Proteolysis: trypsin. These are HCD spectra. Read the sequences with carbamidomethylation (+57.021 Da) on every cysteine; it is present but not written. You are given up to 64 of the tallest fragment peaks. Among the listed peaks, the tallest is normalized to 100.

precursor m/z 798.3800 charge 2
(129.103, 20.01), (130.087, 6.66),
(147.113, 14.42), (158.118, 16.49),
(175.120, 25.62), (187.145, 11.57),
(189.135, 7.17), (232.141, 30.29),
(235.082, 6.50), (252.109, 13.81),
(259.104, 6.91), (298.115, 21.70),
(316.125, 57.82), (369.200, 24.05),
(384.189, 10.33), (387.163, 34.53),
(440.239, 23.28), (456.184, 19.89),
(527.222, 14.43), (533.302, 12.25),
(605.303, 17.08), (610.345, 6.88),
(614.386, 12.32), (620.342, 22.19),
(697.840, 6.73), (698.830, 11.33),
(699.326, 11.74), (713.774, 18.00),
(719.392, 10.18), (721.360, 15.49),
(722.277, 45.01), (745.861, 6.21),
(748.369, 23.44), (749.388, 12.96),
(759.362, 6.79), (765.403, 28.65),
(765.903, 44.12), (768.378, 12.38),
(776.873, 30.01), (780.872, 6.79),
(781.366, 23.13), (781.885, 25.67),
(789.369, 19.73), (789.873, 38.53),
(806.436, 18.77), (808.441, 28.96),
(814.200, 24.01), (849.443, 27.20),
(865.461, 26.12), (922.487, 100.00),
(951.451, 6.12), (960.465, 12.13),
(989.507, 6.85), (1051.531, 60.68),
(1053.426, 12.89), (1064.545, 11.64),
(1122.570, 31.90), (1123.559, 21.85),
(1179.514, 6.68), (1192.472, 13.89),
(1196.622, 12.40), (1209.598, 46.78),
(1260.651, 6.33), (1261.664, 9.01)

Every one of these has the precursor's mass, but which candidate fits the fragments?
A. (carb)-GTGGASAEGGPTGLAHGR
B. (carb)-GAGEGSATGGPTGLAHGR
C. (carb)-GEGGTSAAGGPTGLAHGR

Answer A: (carb)-GTGGASAEGGPTGLAHGR.

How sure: 99%
Ions assigned: 922.49 y10, 1051.53 y11, 316.13 b4, 1209.60 y13, 789.87 precursor-NH3++, 387.16 b5, 1122.57 y12, 232.14 y2, 808.44 y8, 865.46 y9, 175.12 y1, 369.20 y3, 748.37 y17++, 440.24 y4, 298.12 b4-H2O, 456.18 b6-H2O, 789.37 precursor-H2O++, 605.30 y13++, 527.22 b7-H2O, 259.10 b3, 610.35 y6, 697.84 y16++